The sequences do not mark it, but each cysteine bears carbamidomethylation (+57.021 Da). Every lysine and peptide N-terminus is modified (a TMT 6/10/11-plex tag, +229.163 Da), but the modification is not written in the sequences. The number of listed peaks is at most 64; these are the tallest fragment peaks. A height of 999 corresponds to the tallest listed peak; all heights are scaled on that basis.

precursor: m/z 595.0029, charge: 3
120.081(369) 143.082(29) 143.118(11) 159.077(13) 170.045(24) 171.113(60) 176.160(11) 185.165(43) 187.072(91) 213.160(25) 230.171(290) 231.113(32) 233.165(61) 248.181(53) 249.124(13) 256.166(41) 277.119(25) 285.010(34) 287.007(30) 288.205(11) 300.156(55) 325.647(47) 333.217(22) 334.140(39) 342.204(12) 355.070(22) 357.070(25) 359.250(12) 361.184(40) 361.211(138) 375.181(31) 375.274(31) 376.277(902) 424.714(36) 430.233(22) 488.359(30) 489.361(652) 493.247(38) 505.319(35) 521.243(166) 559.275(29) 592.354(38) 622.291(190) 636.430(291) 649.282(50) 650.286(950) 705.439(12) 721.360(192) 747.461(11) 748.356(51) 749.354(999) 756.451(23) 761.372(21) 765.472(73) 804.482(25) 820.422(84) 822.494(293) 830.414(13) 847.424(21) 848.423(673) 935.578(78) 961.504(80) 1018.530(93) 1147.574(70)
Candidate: MCEVVLGEFLK
Estimated confidence: very strong
PTMs: only the fixed ones; Chemical formula: C75[13C]8H137N15[15N]2O21S2; Precursor mass error: +2.4 ppm; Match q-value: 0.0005; Protein match: Protein VAC14 homolog (VAC14, Q08AM6); Neutral mass: 1781.987 Da
Assignments:
120.081(369)[imm. F] 143.082(29)[unknown] 143.118(11)[internal LG-CO] 159.077(13)[internal GE-CO] 170.045(24)[unknown] 171.113(60)[internal LG] 176.160(11)[unknown] 185.165(43)[internal VL-CO] 187.072(91)[internal GE] 213.160(25)[internal VL] 230.171(290)[tag ion] 231.113(32)[unknown] 233.165(61)[unknown] 248.181(53)[unknown] 249.124(13)[internal EF-CO] 256.166(41)[unknown] 277.119(25)[internal EF] 285.010(34)[unknown] 287.007(30)[unknown] 288.205(11)[unknown] 300.156(55)[internal LGE] 325.647(47)[unknown] 333.217(22)[a1] 334.140(39)[internal GEF] 342.204(12)[unknown] 355.070(22)[unknown] 357.070(25)[unknown] 359.250(12)[y1-NH3] 361.184(40)[unknown] 361.211(138)[b1] 375.181(31)[unknown] 375.274(31)[unknown] 376.277(902)[y1] 424.714(36)[unknown] 430.233(22)[unknown] 488.359(30)[unknown] 489.361(652)[y2] 493.247(38)[a2] 505.319(35)[unknown] 521.243(166)[b2] 559.275(29)[unknown] 592.354(38)[unknown] 622.291(190)[a3] 636.430(291)[y3] 649.282(50)[unknown] 650.286(950)[b3] 705.439(12)[unknown] 721.360(192)[a4] 747.461(11)[y4-H2O] 748.356(51)[unknown] 749.354(999)[b4] 756.451(23)[unknown] 761.372(21)[unknown] 765.472(73)[y4] 804.482(25)[y5-H2O] 820.422(84)[unknown] 822.494(293)[y5] 830.414(13)[b5-H2O] 847.424(21)[unknown] 848.423(673)[b5] 935.578(78)[y6] 961.504(80)[b6] 1018.530(93)[b7] 1147.574(70)[b8]

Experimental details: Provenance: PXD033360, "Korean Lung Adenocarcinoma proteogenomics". The sample is from Homo sapiens. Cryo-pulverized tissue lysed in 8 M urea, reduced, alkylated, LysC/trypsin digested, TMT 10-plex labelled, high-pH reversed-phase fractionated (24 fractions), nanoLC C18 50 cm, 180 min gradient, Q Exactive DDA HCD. Conditions of this sample: material: lung tissue; clinical group: never-smoker lung adenocarcinoma without EGFR or ALK alteration; extract: tryptic peptides, high-pH reversed-phase fraction, global proteome; fraction: 7. Digestion: trypsin. Instrument = Q Exactive; fragmentation = HCD.